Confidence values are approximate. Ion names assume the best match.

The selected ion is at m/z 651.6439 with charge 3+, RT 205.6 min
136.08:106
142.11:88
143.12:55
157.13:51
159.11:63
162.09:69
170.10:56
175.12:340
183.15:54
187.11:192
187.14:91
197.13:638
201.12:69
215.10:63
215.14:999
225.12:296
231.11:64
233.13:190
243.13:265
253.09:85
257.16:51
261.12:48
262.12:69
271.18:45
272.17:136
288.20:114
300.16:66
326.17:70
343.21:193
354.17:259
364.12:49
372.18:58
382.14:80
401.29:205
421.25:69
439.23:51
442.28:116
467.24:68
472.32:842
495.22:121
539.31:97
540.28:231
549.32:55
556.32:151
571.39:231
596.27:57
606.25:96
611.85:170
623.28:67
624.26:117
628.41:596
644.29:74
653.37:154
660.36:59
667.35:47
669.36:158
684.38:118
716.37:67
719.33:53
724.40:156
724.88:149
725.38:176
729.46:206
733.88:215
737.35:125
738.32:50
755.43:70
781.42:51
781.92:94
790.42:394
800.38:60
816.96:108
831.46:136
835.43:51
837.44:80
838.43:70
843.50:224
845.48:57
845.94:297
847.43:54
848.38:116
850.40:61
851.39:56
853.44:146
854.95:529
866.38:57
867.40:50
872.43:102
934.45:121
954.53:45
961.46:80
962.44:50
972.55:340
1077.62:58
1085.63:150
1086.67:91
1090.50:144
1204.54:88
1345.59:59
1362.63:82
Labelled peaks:
175.12,y1
187.11,a2
215.10,b2
272.17,y2
343.21,y3
442.28,y4
556.32,y5
606.25,b5-NH3
623.28,b5
667.35,y6-NH3
684.38,y6
867.40,b7
Peptide call: DVFNFMLSDEAQNVAPR
Probability correct: 90%
Modified residues: none | Elemental formula: C85H129N23O28S | Calculated mass: 1951.9098 Da | Intensity explained: 11% | Cleavages seen: 9 of 16 | Precursor neutral mass: 1951.910 Da
Further peaks fit a co-eluting peptide: EIELEDHIENTGVALIR, 3+, precursor 651.01. Ions: b2 243.13, y2 288.20, b3 372.18, y3 401.29, y4 472.32, y5 571.39, y6 628.41, y7 729.46, y8 843.50, y9 972.55, y10 1085.63

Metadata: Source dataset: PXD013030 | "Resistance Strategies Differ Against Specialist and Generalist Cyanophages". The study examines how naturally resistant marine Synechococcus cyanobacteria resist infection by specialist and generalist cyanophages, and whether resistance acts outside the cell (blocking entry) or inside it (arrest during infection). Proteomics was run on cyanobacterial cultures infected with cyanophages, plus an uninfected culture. Sample details: organism: Synechococcus; treatment: uninfected. Protease for the digest: trypsin. Note that the data were acquired on Q Exactive with HCD fragmentation.